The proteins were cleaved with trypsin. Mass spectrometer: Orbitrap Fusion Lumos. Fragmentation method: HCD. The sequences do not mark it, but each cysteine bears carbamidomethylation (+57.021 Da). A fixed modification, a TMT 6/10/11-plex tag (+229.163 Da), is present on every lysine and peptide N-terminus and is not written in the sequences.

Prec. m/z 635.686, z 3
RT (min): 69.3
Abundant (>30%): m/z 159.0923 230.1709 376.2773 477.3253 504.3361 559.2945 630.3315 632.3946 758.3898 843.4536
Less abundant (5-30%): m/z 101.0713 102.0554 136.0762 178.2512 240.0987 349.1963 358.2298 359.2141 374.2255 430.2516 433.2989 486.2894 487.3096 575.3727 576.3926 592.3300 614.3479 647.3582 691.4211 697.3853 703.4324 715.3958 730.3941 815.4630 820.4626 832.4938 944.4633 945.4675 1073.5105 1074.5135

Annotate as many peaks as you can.
376.2773 [y1]; 477.3253 [y2]; 576.3926 [y3]; 691.4211 [y4]; 820.4626 [y5]; 358.2298 [b1]; 486.2894 [b2]; 614.3479 [b3]; 715.3958 [b4]; 843.4536 [b5]; 697.3853 [b4-H2O]; 815.4630 [a5]; 101.0713 [imm Q]; 102.0554 [imm E]; 230.1709 [tag ion]

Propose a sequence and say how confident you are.
QQQTQLEEDVTK [high, 99%]
Another precursor seems to contribute: EAEAQWEQAGAQK (3+), giving 430.2516 [b2]; 504.3361 [y2]; 559.2945 [b3]; 575.3727 [y3]; 630.3315 [b4]; 632.3946 [y4]; 703.4324 [y5]; 758.3898 [b5]; 1073.5105 [b7]